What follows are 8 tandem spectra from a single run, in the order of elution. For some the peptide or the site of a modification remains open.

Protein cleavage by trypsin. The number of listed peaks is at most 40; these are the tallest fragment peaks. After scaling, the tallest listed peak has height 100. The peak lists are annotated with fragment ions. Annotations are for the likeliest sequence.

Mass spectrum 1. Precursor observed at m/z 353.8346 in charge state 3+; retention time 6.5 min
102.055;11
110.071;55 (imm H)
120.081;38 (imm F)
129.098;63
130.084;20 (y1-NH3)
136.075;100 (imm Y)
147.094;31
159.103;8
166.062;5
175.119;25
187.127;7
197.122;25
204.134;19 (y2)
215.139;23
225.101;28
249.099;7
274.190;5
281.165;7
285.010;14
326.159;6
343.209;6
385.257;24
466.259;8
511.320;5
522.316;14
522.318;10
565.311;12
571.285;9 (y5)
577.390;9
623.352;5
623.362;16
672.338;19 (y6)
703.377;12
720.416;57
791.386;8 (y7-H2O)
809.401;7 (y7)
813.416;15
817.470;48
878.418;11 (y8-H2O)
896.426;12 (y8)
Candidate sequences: {"YSHTYGFGK": "90%"}
Chemical formula: C50H66N12O14 | Intensity explained: 37% | Precursor neutral mass: 1058.482 Da

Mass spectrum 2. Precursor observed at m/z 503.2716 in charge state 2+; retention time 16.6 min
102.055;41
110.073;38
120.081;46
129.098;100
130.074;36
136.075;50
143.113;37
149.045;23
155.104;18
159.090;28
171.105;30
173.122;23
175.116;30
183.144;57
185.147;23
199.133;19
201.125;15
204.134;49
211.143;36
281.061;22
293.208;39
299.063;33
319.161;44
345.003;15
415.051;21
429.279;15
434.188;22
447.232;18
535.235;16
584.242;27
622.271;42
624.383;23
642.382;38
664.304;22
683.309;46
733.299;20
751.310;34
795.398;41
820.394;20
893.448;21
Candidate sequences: no reliable match
Precursor neutral mass: 1004.529 Da

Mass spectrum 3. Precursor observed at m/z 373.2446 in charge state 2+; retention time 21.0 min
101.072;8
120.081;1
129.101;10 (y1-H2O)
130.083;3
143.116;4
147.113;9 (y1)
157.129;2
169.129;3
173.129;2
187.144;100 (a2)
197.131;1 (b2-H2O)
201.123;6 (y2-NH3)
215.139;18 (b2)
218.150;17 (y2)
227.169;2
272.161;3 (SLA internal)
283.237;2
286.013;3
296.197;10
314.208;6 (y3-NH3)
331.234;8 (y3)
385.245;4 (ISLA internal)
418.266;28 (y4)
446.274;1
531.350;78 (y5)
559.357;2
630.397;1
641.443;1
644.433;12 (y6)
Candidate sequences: {"TLISLAK": "95%"}
Chemical formula: C34H64N8O10 | Intensity explained: 87% | Precursor neutral mass: 744.475 Da

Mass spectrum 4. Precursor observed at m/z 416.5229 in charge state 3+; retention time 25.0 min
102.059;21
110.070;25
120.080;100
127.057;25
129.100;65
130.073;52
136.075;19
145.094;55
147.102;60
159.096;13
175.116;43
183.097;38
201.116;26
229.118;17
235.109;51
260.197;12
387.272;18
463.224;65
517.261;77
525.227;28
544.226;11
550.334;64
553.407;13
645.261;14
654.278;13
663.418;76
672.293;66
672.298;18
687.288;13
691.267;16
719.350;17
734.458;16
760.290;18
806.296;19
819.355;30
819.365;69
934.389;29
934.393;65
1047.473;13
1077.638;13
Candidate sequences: unassigned
Precursor neutral mass: 1246.547 Da

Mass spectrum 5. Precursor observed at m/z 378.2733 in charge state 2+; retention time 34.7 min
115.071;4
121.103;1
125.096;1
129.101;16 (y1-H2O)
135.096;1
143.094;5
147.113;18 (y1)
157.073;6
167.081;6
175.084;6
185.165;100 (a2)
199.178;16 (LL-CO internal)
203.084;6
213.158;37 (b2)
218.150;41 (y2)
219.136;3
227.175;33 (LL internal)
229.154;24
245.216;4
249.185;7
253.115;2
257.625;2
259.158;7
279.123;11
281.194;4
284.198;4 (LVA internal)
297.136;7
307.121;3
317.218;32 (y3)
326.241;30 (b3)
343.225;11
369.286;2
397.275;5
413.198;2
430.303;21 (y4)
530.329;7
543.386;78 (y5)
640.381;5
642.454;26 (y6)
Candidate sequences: {"LVLLVAK": "95%"}
Chemical formula: C37H70N8O8 | Intensity explained: 76% | Precursor neutral mass: 754.532 Da

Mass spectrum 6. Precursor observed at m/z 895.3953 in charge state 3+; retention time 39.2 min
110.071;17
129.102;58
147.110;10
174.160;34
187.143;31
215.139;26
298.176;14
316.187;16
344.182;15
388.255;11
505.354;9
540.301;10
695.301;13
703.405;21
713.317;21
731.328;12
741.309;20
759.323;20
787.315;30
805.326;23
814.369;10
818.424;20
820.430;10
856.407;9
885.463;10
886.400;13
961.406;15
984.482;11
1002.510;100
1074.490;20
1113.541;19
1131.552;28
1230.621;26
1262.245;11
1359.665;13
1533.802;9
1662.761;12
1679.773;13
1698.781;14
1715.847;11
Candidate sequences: unassigned
Precursor neutral mass: 2683.164 Da

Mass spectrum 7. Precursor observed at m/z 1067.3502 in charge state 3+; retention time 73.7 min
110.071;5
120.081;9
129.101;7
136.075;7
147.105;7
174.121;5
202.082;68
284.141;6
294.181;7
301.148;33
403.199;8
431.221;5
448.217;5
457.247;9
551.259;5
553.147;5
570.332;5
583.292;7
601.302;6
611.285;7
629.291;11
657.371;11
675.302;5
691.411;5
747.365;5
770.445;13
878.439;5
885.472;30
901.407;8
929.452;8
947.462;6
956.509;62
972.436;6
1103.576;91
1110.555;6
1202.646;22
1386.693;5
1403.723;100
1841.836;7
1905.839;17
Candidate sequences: not identified
Precursor neutral mass: 3199.029 Da

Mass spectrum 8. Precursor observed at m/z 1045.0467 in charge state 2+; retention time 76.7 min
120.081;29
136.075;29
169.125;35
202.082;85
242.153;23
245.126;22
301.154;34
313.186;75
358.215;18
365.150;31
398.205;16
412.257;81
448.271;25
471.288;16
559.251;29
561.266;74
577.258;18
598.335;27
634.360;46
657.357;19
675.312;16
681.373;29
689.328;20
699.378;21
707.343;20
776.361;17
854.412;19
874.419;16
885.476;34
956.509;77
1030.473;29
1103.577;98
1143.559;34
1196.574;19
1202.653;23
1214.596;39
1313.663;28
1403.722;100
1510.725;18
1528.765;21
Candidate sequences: no confident match
Precursor neutral mass: 2088.079 Da